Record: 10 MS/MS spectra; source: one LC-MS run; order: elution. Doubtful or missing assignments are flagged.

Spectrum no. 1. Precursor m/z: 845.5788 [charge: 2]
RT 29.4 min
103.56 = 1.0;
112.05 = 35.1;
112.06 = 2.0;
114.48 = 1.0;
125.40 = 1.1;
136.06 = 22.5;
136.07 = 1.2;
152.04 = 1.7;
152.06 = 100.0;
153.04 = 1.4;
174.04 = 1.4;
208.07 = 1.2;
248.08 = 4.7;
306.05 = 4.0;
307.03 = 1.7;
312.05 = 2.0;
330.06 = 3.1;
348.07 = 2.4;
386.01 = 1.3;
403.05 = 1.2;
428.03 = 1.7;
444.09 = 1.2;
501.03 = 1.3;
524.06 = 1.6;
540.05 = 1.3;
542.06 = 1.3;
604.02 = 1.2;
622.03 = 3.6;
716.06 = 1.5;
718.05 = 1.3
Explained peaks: -
Plausible peptides: unknown

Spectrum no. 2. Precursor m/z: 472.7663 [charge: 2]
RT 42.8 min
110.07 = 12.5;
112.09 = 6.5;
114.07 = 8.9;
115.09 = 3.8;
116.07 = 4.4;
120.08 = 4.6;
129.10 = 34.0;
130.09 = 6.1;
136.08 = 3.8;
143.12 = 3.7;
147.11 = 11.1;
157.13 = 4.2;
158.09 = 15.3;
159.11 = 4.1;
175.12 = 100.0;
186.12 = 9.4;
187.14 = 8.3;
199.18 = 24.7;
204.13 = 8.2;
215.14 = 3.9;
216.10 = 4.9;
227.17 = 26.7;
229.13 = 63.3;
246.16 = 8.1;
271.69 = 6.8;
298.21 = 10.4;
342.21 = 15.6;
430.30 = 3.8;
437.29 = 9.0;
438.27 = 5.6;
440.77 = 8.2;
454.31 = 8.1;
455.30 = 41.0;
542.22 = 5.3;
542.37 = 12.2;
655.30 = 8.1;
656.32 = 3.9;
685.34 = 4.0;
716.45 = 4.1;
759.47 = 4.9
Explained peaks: -
Plausible peptides: no confident match

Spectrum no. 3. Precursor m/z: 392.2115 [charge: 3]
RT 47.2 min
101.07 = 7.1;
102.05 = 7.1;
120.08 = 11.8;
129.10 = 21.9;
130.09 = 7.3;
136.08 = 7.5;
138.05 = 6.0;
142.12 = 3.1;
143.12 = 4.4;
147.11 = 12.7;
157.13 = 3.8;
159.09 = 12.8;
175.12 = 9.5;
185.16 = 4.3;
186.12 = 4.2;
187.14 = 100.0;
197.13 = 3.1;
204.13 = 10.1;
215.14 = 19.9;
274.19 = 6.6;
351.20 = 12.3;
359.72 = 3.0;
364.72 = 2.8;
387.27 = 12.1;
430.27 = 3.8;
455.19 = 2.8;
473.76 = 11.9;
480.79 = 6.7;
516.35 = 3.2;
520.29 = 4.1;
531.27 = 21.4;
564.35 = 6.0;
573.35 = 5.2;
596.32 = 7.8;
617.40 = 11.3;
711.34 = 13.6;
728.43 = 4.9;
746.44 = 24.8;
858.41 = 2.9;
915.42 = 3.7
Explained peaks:
imm F	120.08
y1-H2O+	129.10
y1-NH3+	130.09
y1+	147.11
y2-H2O+	186.12
y2+	204.13
y3+	351.20
y8++	473.76
y9++	531.27
b5+	596.32
Plausible peptides: {"IDNRPIDFGK": "probable, 90%", "LDNRPIDFGK": "outside chance, 10%"}
Leucine and isoleucine cannot be told apart here.
Calculated mass: 1173.6142 Da
Matched intensity: 28%
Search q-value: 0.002
Order not fixed by the main ion series: N3-P5, I6-D7

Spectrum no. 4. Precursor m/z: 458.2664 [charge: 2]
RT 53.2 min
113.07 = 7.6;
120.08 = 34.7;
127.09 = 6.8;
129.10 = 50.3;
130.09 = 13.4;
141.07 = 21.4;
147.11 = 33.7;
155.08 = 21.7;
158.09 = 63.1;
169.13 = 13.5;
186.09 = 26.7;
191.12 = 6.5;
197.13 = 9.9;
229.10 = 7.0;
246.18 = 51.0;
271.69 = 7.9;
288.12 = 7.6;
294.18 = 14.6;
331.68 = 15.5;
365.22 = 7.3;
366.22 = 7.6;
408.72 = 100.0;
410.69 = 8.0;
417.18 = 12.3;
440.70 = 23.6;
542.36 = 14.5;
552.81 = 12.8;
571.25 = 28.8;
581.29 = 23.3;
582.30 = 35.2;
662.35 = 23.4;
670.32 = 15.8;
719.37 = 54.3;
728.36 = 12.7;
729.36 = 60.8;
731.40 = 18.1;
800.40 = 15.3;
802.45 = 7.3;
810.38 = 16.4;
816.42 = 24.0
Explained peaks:
y1-NH3+	158.09
y6+	731.40
y7+	802.45
Plausible peptides: {"IADLINTR": "uncertain, 55%", "ALEEAVRK": "outside chance, 5%", "anything else": "uncertain, 40%"}
More than one peptide fits the precursor and some of the fragments.

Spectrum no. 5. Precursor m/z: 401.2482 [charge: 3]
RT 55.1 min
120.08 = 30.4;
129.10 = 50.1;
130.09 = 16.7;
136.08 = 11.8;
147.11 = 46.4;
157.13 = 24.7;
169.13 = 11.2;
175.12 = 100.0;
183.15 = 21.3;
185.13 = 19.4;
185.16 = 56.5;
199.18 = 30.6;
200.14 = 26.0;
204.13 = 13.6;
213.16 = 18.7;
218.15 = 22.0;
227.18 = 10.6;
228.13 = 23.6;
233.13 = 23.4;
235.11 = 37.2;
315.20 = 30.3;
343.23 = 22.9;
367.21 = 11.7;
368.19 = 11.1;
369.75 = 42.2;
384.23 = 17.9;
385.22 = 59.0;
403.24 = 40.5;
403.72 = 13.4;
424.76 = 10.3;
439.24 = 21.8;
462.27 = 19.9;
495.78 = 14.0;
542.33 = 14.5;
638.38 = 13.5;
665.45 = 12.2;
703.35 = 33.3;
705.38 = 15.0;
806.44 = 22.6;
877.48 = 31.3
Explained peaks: -
Plausible peptides: no reliable match

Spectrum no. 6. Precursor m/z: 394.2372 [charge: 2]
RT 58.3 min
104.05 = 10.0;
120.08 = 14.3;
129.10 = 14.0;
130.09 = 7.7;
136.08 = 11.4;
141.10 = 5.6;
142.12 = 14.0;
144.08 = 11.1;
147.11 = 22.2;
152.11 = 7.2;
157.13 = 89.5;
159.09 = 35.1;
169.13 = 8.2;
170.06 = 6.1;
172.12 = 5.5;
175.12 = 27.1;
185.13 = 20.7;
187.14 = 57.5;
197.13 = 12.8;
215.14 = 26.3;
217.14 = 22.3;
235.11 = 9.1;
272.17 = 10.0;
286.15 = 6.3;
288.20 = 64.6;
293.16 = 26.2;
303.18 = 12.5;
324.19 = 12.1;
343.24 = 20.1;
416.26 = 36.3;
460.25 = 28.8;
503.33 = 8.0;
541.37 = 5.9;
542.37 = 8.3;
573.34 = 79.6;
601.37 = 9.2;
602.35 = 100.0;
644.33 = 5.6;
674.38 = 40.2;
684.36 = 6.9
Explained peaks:
y1+	175.12
a2+	187.14
b2-H2O+	197.13
b2+	215.14
y2+	288.20
y4+	460.25
y5+	573.34
y6+	674.38
Plausible peptides: {"LTLGDIR": "probable, 85%", "anything else": "outside chance, 15%"}
Calculated mass: 786.4600 Da
Matched intensity: 37%
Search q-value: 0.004
Order not fixed by the main ion series: G4-D5

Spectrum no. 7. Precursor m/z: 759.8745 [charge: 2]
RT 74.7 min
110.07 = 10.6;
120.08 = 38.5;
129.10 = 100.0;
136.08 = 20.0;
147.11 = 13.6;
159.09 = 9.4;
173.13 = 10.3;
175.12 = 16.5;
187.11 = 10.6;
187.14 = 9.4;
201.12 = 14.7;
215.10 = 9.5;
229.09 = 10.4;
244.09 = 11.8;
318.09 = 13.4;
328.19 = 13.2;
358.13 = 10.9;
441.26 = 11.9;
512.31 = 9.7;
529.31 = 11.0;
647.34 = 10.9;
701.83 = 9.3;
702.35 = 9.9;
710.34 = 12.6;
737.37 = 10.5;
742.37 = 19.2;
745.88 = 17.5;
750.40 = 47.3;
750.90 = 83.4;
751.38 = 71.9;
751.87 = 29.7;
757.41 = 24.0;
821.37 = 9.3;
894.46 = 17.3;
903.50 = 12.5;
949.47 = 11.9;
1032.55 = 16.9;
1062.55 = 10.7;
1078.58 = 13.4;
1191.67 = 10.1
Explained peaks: -
Plausible peptides: no peptide assigned
Some peaks fit a peptide that may have been co-isolated: DVIIALHPSDLPTK (2+), giving y1+ 147.11, b2+ 215.10, b3+ 328.19, y7+ 757.41, y8+ 894.46, y10+ 1078.58, y11+ 1191.67

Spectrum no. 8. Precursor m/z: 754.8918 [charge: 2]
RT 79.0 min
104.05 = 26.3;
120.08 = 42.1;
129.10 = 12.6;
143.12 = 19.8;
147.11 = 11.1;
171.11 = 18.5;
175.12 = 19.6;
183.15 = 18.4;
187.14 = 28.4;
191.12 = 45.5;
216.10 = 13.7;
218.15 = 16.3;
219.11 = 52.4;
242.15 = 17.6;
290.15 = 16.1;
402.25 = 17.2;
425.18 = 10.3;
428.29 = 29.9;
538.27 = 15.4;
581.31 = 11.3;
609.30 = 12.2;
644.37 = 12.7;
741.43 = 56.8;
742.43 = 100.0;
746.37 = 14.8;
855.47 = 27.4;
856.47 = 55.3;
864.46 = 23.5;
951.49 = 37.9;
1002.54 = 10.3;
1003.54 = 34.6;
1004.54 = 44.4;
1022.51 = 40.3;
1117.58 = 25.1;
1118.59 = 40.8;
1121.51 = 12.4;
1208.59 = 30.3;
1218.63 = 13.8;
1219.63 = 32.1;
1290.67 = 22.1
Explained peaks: -
Plausible peptides: no confident match
Some peaks fit a peptide that may have been co-isolated: AFATNFNPEINIR (2+), giving y1+ 175.12, b2+ 219.11, b3+ 290.15, y3+ 402.25, y5+ 644.37, y6+ 741.43, y7+ 855.47, y8+ 1002.54

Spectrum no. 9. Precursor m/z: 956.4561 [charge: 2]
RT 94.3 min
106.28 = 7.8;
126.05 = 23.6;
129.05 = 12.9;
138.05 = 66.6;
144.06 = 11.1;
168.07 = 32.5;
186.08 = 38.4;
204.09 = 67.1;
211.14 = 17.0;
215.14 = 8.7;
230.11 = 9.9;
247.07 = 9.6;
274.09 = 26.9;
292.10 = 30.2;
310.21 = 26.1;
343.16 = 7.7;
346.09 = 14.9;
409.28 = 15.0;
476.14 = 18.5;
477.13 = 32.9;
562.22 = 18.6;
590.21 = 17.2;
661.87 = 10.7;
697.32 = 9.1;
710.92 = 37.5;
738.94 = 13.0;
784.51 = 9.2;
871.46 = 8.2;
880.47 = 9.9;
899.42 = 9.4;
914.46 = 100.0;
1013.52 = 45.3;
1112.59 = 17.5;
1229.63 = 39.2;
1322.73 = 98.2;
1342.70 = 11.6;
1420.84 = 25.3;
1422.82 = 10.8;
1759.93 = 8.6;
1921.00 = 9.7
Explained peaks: -
Plausible peptides: no reliable match

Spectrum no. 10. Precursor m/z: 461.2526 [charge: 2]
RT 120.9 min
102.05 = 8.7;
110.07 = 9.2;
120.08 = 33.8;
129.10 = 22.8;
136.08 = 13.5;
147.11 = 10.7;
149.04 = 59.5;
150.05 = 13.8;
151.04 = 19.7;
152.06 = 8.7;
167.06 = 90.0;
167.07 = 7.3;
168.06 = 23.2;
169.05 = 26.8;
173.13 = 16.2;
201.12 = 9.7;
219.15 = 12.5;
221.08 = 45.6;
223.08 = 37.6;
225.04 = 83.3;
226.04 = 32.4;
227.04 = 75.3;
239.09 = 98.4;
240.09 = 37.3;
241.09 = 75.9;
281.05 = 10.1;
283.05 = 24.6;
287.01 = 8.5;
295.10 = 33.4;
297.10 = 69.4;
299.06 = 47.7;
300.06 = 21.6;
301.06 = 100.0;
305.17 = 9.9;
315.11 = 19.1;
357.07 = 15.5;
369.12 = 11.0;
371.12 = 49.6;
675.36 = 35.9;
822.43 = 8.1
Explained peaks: -
Plausible peptides: none found

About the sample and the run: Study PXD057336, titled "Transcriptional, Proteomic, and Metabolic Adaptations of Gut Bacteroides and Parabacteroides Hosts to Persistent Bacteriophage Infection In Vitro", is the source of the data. The peptides come from proteins digested with trypsin. MS2 spectra: HCD, acquired on Orbitrap Exploris 480.